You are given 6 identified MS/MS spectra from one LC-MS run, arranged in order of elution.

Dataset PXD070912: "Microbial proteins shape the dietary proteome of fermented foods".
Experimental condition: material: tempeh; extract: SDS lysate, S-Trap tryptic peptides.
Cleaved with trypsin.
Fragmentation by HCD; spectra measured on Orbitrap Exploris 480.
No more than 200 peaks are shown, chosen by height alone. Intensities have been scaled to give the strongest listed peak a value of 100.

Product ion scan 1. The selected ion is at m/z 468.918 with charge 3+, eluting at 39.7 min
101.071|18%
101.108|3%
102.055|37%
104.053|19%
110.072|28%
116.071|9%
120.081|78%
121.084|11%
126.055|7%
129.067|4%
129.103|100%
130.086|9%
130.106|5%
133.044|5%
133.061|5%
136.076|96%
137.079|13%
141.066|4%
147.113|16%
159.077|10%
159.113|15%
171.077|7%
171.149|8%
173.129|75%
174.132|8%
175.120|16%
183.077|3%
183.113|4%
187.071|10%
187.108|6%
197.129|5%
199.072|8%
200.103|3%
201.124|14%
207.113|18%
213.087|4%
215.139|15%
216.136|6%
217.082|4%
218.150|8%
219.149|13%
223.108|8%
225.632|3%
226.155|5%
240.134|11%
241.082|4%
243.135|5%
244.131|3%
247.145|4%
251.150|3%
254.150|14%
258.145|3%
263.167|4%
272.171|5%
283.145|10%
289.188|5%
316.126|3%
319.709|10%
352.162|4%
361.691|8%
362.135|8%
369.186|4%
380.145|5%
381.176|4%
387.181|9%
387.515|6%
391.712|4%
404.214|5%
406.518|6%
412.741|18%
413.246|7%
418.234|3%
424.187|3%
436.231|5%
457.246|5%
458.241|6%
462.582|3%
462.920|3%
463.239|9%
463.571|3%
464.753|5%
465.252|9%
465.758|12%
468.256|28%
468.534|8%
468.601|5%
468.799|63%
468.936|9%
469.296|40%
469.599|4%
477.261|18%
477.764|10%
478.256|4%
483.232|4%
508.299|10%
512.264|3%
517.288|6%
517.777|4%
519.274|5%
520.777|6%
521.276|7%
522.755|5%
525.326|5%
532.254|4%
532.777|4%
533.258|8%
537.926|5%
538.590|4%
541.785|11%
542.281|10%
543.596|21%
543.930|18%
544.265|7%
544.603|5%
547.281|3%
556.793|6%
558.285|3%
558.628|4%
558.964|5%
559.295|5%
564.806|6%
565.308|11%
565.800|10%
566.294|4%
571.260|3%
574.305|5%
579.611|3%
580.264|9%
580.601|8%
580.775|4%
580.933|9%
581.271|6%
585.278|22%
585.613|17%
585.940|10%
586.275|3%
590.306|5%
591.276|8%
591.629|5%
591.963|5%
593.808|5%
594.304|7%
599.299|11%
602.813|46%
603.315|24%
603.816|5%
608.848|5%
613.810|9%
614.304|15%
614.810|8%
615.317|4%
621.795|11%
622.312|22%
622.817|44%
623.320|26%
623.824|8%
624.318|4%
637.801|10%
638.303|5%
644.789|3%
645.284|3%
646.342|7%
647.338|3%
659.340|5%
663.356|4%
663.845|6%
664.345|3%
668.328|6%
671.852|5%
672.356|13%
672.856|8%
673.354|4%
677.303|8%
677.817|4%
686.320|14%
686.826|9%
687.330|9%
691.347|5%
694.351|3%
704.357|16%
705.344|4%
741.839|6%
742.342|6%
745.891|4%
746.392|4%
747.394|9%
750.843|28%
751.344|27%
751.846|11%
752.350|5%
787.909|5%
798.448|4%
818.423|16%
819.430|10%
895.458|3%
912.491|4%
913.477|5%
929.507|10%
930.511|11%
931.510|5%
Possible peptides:
1) SLGNSKATLEDAAK 99%
Annotation: 101.108 imm(K), 102.055 imm(E), 129.103 y1-H2O, 130.086 y1-NH3, 130.106 y1-H2O 13C, 147.113 y1, 173.129 a2, 174.132 a2 13C, 183.113 b2-H2O, 201.124 b2, 218.150 y2, 240.134 b3-H2O, 258.145 b3, 289.188 y3, 404.214 y4, 463.239 prec-NH3+++, 463.571 prec-NH3+++ 13C, 464.753 y9-H2O++, 465.252 y9-NH3++, 517.288 y10++, 533.258 y5, 574.305 y11++, 593.808 y12-H2O++, 594.304 b12++, 602.813 y12++, 603.315 y12++ 13C, 603.816 y12++ 13C2, 646.342 y6, 747.394 y7, 818.423 y8, 819.430 y8 13C, 929.507 y9-NH3, 930.511 y9-NH3 13C, 931.510 y9-NH3 13C2

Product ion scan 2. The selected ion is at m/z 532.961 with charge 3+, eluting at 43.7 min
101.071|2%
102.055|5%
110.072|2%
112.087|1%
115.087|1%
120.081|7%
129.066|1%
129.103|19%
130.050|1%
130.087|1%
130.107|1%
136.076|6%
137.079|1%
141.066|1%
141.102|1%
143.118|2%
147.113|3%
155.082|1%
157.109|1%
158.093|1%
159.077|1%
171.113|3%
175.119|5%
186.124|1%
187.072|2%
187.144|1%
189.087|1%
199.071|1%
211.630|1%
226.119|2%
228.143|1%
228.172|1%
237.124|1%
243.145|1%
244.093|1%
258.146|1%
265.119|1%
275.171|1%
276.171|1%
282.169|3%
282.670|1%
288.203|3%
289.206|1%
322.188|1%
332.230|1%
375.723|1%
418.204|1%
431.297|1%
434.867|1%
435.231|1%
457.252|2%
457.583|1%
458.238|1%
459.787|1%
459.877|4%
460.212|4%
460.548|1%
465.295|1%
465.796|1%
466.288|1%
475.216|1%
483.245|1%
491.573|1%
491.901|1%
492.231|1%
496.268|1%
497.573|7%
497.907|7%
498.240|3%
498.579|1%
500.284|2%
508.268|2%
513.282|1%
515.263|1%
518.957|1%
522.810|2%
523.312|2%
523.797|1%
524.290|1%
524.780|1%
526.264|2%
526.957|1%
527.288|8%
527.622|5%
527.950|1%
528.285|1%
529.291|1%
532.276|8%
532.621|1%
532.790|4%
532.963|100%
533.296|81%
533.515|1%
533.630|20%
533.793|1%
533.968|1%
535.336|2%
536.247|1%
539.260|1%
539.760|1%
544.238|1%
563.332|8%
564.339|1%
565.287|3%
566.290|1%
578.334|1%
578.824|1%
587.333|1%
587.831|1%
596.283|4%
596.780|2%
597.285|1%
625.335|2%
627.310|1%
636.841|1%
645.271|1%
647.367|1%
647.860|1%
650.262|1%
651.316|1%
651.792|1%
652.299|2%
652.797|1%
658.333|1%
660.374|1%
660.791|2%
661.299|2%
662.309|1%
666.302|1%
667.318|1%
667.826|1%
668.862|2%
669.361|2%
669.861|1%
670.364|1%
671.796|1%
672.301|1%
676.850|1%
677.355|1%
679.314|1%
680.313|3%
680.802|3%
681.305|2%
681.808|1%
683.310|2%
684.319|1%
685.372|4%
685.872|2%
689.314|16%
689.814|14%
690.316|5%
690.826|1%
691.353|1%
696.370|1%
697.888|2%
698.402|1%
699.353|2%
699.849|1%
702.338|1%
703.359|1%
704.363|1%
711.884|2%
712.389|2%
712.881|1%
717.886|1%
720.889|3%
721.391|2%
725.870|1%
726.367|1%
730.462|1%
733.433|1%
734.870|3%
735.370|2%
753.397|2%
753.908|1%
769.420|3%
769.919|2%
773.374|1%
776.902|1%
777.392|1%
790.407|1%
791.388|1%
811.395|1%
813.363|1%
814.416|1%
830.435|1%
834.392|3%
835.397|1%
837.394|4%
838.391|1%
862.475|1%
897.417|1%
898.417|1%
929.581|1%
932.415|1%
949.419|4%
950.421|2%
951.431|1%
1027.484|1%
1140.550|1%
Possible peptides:
1) RAPPLLNRNFNER 99%
Annotation: 102.055 imm(E), 112.087 imm(R-NH3), 120.081 imm(F), 157.109 y1-H2O, 158.093 y1-NH3, 175.119 y1, 211.630 b4++, 228.143 b2, 418.204 y3, 457.252 y11+++, 457.583 y11+++ 13C, 459.787 b8++, 526.957 prec-H2O+++, 527.288 prec-NH3+++, 527.622 prec-NH3+++ 13C, 532.963 prec+++, 533.296 prec+++ 13C, 533.630 prec+++ 13C2, 533.968 prec+++ 13C3, 535.336 b5, 636.841 y10++, 647.367 b11++, 661.299 y5-H2O, 676.850 y11-NH3++, 677.355 y11-NH3++ 13C, 679.314 y5, 685.372 y11++, 685.872 y11++ 13C, 711.884 b12++, 712.389 b12++ 13C, 720.889 y12++, 721.391 y12++ 13C

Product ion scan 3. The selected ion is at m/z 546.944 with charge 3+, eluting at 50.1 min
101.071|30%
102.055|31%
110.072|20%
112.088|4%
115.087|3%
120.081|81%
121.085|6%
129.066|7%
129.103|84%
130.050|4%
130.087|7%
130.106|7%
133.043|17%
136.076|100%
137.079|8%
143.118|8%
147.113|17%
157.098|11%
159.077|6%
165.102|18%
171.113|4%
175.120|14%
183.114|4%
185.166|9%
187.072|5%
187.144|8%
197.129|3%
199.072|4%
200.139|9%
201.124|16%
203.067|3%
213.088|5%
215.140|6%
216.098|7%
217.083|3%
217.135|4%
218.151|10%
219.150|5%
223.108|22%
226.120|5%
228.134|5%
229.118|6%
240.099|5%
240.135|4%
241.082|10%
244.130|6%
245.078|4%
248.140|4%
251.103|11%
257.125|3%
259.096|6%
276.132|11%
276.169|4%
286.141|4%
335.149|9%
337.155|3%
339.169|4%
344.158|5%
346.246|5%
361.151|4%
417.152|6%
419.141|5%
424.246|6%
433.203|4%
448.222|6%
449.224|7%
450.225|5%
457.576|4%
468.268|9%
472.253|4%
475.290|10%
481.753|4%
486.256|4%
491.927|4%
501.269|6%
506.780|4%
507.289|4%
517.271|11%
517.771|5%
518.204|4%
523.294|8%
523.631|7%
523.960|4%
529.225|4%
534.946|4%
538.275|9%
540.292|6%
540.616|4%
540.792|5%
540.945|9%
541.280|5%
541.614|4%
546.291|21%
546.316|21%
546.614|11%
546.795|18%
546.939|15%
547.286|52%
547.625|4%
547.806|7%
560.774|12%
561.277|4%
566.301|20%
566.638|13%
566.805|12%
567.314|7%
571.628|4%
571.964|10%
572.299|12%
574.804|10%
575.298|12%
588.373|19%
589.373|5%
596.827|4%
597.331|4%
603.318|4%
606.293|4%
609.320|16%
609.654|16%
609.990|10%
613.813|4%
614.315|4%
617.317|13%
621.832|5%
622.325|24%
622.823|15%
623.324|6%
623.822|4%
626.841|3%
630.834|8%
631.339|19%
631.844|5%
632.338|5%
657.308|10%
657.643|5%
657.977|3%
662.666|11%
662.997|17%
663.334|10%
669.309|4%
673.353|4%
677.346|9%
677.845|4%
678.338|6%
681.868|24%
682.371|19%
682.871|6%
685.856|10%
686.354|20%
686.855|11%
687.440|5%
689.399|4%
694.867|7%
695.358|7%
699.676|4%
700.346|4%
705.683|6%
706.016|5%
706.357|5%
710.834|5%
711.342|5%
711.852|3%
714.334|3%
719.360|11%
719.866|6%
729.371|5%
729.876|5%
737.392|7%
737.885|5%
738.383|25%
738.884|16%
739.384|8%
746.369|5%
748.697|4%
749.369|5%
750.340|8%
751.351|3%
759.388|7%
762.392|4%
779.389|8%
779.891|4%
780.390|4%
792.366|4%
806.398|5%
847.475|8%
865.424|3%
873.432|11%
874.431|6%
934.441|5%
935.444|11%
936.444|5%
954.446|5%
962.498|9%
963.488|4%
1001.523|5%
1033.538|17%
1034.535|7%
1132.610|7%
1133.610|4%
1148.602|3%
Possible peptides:
1) YSQQVADC[Carbamidomethyl]VLEKAK 99%
Annotation: 101.071 imm(Q), 102.055 imm(E), 129.103 y1-H2O, 130.087 y1-NH3, 130.106 y1-H2O 13C, 133.043 imm(C(cam)), 136.076 imm(Y), 137.079 imm(Y) 13C, 147.113 y1, 200.139 y2-H2O, 201.124 y2-NH3, 218.151 y2, 223.108 a2, 251.103 b2, 286.141 internal-VAD, 344.158 internal-SQQ, 346.246 y3, 361.151 b3-H2O, 424.246 y7++, 475.290 y4, 481.753 y8++, 517.271 y9++, 517.771 y9++ 13C, 540.945 prec-H2O+++, 541.280 prec-H2O+++ 13C, 541.614 prec-H2O+++ 13C2, 588.373 y5, 589.373 y5 13C, 606.293 b5, 621.832 y11-H2O++, 622.325 y11-NH3++, 622.823 y11-NH3++ 13C, 623.324 y11-NH3++ 13C2, 623.822 y11-NH3++ 13C3, 630.834 y11++, 685.856 y12-H2O++, 686.354 y12-NH3++, 686.855 y12-NH3++ 13C, 687.440 y6, 694.867 y12++, 711.342 b12++, 729.371 y13-H2O++, 729.876 y13-NH3++, 738.383 y13++, 738.884 y13++ 13C, 739.384 y13++ 13C2, 847.475 y7, 962.498 y8, 1033.538 y9, 1034.535 y9 13C, 1132.610 y10, 1133.610 y10 13C

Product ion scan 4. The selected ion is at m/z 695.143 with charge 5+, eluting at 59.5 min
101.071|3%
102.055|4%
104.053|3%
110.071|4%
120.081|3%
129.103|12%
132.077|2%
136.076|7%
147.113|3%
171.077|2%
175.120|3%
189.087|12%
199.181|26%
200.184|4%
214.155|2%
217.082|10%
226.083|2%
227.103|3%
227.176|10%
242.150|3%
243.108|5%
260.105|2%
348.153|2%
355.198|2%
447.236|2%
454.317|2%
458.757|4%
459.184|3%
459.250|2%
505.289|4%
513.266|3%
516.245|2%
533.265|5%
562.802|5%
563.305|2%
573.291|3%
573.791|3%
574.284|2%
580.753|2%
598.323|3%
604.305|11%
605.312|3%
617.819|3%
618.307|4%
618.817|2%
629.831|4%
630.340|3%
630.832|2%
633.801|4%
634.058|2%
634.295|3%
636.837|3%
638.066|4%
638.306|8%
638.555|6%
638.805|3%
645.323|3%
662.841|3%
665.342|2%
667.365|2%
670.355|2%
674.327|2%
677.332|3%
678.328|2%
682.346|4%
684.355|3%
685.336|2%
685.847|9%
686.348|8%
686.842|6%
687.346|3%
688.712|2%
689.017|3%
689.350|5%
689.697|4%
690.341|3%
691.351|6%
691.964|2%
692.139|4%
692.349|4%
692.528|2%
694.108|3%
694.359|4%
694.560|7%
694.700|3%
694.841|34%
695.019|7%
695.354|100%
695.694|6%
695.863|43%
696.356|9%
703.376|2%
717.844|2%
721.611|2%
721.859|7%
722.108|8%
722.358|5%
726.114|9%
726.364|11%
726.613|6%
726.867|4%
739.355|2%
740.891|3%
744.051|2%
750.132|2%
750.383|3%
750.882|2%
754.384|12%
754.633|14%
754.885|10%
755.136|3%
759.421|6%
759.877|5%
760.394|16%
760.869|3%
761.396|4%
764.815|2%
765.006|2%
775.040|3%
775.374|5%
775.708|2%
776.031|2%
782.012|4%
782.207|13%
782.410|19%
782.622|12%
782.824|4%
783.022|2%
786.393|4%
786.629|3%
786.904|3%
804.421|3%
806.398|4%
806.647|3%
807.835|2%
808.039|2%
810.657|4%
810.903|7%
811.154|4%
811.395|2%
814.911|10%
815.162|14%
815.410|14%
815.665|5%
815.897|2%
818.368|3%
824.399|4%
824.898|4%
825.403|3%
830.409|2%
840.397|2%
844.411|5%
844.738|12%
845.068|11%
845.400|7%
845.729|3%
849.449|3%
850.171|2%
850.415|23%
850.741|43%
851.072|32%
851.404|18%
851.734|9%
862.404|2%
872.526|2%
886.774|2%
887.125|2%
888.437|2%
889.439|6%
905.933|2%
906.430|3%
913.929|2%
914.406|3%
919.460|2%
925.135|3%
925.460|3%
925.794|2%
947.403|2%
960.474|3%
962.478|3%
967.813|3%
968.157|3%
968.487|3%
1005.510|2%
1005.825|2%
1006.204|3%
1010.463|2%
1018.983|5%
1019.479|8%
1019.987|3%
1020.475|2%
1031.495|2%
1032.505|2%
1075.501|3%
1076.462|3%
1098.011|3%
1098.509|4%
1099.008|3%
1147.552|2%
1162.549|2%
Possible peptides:
1) SENQIQDNGQKGYGGAKDTIGSVDHITTPLAEK 90%
Annotation: 101.071 imm(Q), 102.055 imm(E), 110.071 imm(H), 129.103 y1-H2O, 136.076 imm(Y), 147.113 y1, 189.087 a2, 217.082 b2, 459.184 b4, 505.289 y9++, 562.802 y10++, 563.305 y10++ 13C, 684.355 y13++, 744.051 y22+++, 759.421 y7
Probable co-eluting peptide: LPADKAATLQDAEGVASAEAR, 3+, precursor 695.36. Ions: 175.120 y1, 533.265 y5, 604.305 y6, 703.376 y7, 760.394 y8, 889.439 y9, 960.474 y10, 1075.501 y11

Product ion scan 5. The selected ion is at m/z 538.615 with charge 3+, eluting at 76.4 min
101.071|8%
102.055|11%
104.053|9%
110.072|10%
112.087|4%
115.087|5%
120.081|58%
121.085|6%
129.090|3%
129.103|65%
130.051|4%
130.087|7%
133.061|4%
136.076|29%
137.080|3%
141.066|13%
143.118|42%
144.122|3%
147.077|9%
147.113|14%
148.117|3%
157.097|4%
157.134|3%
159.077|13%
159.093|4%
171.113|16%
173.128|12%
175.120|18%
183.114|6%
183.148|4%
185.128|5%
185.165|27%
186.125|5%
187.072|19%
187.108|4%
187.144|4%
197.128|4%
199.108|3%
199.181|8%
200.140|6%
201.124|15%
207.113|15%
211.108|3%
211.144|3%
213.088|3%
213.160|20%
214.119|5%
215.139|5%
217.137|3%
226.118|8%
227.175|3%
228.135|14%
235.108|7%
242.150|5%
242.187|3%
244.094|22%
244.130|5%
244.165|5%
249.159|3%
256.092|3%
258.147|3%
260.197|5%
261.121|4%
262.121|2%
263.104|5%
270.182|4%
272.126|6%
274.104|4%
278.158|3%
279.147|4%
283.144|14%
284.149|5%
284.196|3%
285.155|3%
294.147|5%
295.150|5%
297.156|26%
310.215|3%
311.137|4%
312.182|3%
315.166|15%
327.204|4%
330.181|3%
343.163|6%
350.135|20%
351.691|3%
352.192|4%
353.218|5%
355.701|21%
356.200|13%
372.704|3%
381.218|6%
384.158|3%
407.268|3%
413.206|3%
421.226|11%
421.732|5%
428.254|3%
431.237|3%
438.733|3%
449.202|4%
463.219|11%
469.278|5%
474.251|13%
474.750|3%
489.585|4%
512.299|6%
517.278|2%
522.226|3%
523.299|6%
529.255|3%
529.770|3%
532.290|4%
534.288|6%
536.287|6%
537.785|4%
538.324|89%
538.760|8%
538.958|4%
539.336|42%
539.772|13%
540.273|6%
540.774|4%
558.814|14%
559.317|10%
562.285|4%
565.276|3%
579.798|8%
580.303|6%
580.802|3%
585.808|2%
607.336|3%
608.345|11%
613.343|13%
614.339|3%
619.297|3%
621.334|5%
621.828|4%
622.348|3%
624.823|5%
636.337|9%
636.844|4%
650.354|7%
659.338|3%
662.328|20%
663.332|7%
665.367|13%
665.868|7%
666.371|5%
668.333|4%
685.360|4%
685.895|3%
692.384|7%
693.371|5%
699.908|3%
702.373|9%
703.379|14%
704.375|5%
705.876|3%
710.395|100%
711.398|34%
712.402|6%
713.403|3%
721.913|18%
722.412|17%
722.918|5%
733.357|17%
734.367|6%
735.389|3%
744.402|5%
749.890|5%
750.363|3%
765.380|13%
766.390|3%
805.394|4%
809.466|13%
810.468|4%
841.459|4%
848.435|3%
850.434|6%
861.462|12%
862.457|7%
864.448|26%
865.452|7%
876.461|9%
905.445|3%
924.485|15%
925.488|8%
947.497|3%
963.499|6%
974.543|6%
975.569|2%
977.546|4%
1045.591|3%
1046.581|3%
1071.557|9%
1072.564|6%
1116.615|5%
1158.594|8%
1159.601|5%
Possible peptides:
1) ADGVLSFDVPTSLHR 99%
Annotation: 110.072 imm(H), 112.087 imm(R-NH3), 120.081 imm(F), 121.085 imm(F) 13C, 159.077 a2, 175.120 y1, 187.072 b2, 244.094 b3, 270.182 internal-GVL, 272.126 internal-DGV, 312.182 y2, 315.166 a4, 343.163 b4, 350.135 internal-SFD, 355.701 y6++, 356.200 y6++ 13C, 413.206 internal-DVPT, 449.202 internal-SFDV, 463.219 internal-LSFD, 512.299 y4, 536.287 y9++, 579.798 y10++, 580.303 y10++ 13C, 580.802 y10++ 13C2, 613.343 y5, 636.337 y11++, 636.844 y11++ 13C, 692.384 y6-H2O, 693.371 y6-NH3, 705.876 y13-NH3++, 710.395 y6, 711.398 y6 13C, 712.402 y6 13C2, 713.403 y6 13C3, 809.466 y7, 810.468 y7 13C, 924.485 y8, 925.488 y8 13C, 1071.557 y9, 1072.564 y9 13C, 1158.594 y10, 1159.601 y10 13C
Probable co-eluting peptide: GILNVAAIKAPGFGER, 3+, precursor 538.31. Ions: 171.113 b2, 284.196 b3, 565.276 y5, 662.328 y6, 861.462 y8, 974.543 y9, 1116.615 y11

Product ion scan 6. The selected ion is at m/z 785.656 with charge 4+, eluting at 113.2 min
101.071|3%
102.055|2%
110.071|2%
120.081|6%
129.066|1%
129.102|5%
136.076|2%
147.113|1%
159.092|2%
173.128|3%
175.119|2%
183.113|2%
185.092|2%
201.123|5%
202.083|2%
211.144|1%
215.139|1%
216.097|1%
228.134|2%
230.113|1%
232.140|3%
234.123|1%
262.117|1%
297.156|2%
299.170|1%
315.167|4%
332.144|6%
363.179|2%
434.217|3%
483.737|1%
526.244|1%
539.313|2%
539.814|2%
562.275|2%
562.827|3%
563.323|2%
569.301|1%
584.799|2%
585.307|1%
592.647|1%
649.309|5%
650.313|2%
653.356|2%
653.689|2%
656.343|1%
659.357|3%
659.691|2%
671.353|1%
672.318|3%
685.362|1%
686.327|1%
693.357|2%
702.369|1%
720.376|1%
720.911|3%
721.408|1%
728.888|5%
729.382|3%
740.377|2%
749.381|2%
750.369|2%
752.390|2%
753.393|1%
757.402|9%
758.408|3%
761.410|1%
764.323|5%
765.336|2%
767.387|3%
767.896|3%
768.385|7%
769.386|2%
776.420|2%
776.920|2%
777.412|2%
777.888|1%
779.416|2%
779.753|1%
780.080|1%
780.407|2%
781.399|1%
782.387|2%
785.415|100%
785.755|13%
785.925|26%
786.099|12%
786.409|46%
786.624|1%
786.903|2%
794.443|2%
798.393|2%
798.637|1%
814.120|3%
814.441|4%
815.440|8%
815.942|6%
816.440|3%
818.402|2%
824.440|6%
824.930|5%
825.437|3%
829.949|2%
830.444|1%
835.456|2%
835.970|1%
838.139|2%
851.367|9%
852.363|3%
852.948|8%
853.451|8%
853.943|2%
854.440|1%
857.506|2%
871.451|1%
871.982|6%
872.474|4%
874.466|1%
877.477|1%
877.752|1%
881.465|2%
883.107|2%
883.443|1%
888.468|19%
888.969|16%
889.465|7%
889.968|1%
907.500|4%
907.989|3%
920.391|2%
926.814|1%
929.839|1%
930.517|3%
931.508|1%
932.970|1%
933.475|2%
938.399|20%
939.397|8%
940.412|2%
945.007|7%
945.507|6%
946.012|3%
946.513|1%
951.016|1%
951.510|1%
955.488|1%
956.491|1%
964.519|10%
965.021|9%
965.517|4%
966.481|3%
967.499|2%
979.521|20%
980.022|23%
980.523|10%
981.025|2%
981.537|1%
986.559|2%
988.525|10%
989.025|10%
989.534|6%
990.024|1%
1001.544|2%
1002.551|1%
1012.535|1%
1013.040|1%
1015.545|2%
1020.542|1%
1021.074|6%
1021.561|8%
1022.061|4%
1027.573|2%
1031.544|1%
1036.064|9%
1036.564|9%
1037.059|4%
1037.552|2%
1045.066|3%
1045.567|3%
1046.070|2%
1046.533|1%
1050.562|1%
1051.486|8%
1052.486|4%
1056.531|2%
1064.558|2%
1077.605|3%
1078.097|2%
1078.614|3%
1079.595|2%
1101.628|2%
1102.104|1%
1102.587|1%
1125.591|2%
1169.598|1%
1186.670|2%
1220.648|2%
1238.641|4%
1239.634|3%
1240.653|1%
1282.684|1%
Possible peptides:
1) IREGTIAAEDILHDIGAISIISSDSQAMGR 99%
Annotation: 101.071 imm(Q), 102.055 imm(E), 110.071 imm(H), 129.066 internal-GA, 173.128 internal-IS-CO, 175.119 y1, 183.113 internal-IS-H2O, 201.123 internal-IS, 215.139 internal-TI, 216.097 internal-SQ, 232.140 y2, 363.179 y3, 434.217 y4, 526.244 y10++, 562.275 y5, 592.647 b17+++, 649.309 y6, 650.313 y6 13C, 653.356 b6-NH3, 659.357 b19+++, 659.691 b19+++ 13C, 781.399 prec-NH3++++, 794.443 b8-H2O, 815.440 b15-H2O++, 815.942 b15-H2O++ 13C, 816.440 b15-H2O++ 13C2, 824.440 b15++, 851.367 y8, 852.363 y8 13C, 852.948 b16++, 853.451 b16++ 13C, 888.468 b17++, 888.969 b17++ 13C, 889.465 b17++ 13C2, 889.968 b17++ 13C3, 920.391 y9-H2O, 938.399 y9, 939.397 y9 13C, 945.007 b18++, 945.507 b18++ 13C, 946.012 b18++ 13C2, 946.513 b18++ 13C3, 979.521 b19-H2O++, 980.022 b19-H2O++ 13C, 980.523 b19-H2O++ 13C2, 981.025 b19-H2O++ 13C3, 988.525 b19++, 989.025 b19++ 13C, 989.534 b19++ 13C2, 1036.064 b20-H2O++, 1036.564 b20-H2O++ 13C, 1037.059 b20-H2O++ 13C2, 1037.552 b20-H2O++ 13C3, 1045.066 b20++, 1045.567 b20++ 13C, 1046.070 b20++ 13C2, 1051.486 y10, 1052.486 y10 13C, 1056.531 b10